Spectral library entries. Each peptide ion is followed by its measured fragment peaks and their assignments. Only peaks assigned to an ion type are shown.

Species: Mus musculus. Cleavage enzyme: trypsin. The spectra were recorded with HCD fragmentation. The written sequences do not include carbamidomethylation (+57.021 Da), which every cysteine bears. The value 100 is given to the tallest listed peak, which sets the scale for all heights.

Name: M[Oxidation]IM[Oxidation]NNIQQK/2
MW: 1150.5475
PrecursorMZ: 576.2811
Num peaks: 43
84.045 3 immonium Q-NH3
84.081 8 immonium K-NH3
86.097 10 immonium L/I
101.071 7 immonium Q
129.102 22 y1-H2O
130.086 10 y1-NH3
147.112 23 y1
197.128 6 b2-CH4SO
233.131 100 a2
257.126 4 internal QQ
257.161 12 y2-H2O
258.144 20 y2-NH3
261.127 21 b2
262.087 4 internal M[Oxidation]N
275.170 20 y2
342.177 4 internal NNI
344.165 10 b3-CH4SO
375.171 3 internal IM[Oxidation]N
376.127 6 internal M[Oxidation]NN
385.218 15 y3-H2O
386.202 20 y3-NH3
403.229 17 y3
408.160 12 b3
437.707 3 y7-NH3^2+
446.220 6 y7^2+
489.212 6 internal IM[Oxidation]NN
502.759 4 y8^2+
516.314 9 y4
544.279 10 parent-CH4SO^2+
567.764 5 parent-NH3^2+
572.248 4 b5-CH4SO
619.223 4 b5-NH3
630.355 9 y5
636.246 8 b5
685.330 3 b6-CH4SO
727.366 5 y6-NH3
744.397 24 y6
749.336 6 b6
827.437 24 y7-CH4SO
874.407 3 y7-NH3
891.434 29 y7
940.516 2 y8-CH4SO
1004.520 4 y8
Assignment confidence: very strong, 99%

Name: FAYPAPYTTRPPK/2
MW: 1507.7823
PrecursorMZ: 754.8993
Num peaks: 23
120.081 21 immonium F
129.102 28 y1-H2O
130.086 18 y1-NH3
136.076 81 immonium Y
147.113 34 y1
191.117 14 a2
219.113 39 b2
332.161 13 internal AYP
341.218 11 y3
382.178 11 b3
471.260 8 y8-H2O^2+
479.224 6 b4
480.269 100 y8^2+
515.786 13 y9^2+
564.313 47 y10^2+
598.363 7 y5
619.321 9 internal PYTTR
645.847 28 y11^2+
699.414 17 y6
862.475 13 y7
959.528 90 y8
1030.562 22 y9
1127.622 72 y10
Assignment confidence: very strong, 99%

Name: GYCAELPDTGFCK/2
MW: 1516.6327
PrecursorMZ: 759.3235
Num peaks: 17
120.081 30 immonium F
129.102 39 y1-H2O
130.086 19 y1-NH3
133.043 47 immonium C(cam)
136.075 47 immonium Y
147.112 30 y1
193.096 27 a2
221.092 10 b2
290.113 20 y2-NH3
307.143 22 y2
381.122 24 b3
511.232 11 y4
612.280 35 y5
824.358 100 y7
937.442 30 y8
1066.485 22 y9
1137.525 30 y10
Assignment confidence: very strong, 99%

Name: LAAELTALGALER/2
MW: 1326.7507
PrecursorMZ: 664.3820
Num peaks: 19
102.055 11 immonium E
157.134 35 a2
175.119 34 y1
185.129 69 b2
242.151 6 internal ALG
256.166 30 b3
272.124 17 internal AAE
314.171 17 internal AEL
357.214 14 a4
385.210 33 b4
488.285 8 y4
545.305 66 y5
563.318 6 y11-H2O^2+
658.391 42 y6
729.426 52 y7
830.473 100 y8
943.560 48 y9
1072.607 21 y10
1143.640 19 y11
Assignment confidence: very strong, 99%

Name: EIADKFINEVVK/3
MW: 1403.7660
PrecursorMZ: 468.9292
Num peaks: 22
102.055 9 a1
120.081 83 immonium F
129.102 100 y1-H2O
130.087 39 y1-NH3
147.113 88 y1
215.139 41 a2
225.123 10 b2-H2O
246.181 23 y2
315.166 10 internal ADK
343.161 15 internal NEV
345.247 11 y3
391.197 7 internal DKF
462.235 11 internal ADKF
474.296 8 y4
488.794 17 y8^2+
546.313 9 y9^2+
573.319 6 y10-NH3^2+
581.826 25 y10^2+
588.334 27 y5
686.354 20 b6-H2O
701.421 25 y6
848.488 29 y7
Assignment confidence: very strong, 99%